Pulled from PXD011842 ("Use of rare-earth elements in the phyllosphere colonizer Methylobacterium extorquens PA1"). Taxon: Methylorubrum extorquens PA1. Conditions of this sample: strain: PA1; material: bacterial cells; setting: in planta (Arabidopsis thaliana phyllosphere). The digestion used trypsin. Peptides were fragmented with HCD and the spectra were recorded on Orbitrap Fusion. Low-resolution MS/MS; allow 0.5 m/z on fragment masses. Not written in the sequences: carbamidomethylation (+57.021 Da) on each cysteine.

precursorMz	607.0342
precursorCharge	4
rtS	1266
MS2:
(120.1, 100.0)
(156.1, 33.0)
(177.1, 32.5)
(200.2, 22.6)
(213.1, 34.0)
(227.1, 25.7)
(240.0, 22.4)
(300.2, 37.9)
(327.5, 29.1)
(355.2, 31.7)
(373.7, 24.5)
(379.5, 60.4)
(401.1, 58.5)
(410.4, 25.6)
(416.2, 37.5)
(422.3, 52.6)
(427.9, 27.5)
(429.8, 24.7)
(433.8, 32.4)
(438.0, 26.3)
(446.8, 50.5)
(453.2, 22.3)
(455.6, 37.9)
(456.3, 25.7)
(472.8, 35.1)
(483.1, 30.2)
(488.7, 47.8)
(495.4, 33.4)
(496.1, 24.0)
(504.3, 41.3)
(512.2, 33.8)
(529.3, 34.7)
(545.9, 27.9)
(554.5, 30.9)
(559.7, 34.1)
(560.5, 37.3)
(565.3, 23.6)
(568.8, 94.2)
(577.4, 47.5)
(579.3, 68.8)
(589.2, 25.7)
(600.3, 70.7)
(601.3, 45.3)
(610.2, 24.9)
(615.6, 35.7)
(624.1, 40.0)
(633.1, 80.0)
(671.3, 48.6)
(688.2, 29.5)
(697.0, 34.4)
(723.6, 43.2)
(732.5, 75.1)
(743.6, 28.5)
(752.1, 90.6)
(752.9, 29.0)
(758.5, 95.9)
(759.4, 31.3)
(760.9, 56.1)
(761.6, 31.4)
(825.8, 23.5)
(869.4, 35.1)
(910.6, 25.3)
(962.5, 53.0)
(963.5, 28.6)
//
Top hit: QKHQTEASPEQQAGFSAAQTSGH (0.99)
Calculated mass: 2424.1054 Da
Precursor mass error: +0.9 ppm
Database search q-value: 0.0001
From protein: DUF1244 domain-containing protein (KEC54_15450, A0AAX3W9R0)
Position in protein: 84-106
Species: Methylorubrum extorquens
Precursor neutral mass: 2424.108 Da
Stretches of unproven order: Q1-S8, P9-E10, F15-S16
Ion assignments: 120.1 (immonium F); 156.1 (y1); 213.1 (y2); 240.0 (b2-NH3); 300.2 (y3); 401.1 (y4); 453.2 (y9(2+)); 504.3 (b9(2+) or b4-H2O); 529.3 (y5); 568.8 (b10(2+)); 600.3 (y6); 633.1 (b11(2+) or b18(3+)); 671.3 (y7); 697.0 (b12(2+)); 732.5 (b13(2+)); 758.5 (y8 or y15(2+)); 760.9 (b14(2+)); 910.6 (b8); 962.5 (y10); 963.5 (y10 iso1)